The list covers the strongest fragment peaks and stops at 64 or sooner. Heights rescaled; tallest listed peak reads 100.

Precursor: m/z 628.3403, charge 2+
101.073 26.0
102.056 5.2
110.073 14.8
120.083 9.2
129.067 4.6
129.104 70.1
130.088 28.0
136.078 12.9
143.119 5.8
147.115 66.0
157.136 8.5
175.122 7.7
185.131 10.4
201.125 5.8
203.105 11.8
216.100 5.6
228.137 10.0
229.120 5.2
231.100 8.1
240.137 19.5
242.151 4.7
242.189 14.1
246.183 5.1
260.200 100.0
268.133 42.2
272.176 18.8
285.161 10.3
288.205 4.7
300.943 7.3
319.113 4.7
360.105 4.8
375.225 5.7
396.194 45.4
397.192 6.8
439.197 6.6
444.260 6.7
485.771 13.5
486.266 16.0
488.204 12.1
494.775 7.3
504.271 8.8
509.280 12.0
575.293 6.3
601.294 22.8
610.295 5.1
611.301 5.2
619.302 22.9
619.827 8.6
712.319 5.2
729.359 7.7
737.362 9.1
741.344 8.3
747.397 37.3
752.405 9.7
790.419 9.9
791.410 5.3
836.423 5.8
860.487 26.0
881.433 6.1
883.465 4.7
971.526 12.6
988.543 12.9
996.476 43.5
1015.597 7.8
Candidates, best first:
  AN(-nh3)VQIKDEDLK: likely
Neutral mass: 1254.666 Da
Assigned peaks:
mz,ion
260.200,y2
129.104,y1-H2O
147.115,y1
396.194,b4
996.476,b9
268.133,b3
747.397,y6
130.088,y1-NH3
101.073,imm(Q)
860.487,y7
619.302,y5
601.294,y5-H2O
240.137,a3
486.266,y4-H2O
242.189,y2-H2O
485.771,y8-H2O^2
988.543,y8
971.526,y8-NH3
488.204,int KDED
509.280,b5
228.137,int VQ
752.405,b7
504.271,y4
619.827,p-NH3^2
494.775,y8^2
201.125,int DL-CO
375.225,y3
229.120,int DL
102.056,imm(E)
242.151,int QI

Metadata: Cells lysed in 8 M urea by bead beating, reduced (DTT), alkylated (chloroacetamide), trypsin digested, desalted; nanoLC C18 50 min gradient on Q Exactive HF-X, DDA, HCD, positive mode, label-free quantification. The enzyme used for digestion was trypsin. Spectra were recorded on Q Exactive HF-X using HCD fragmentation.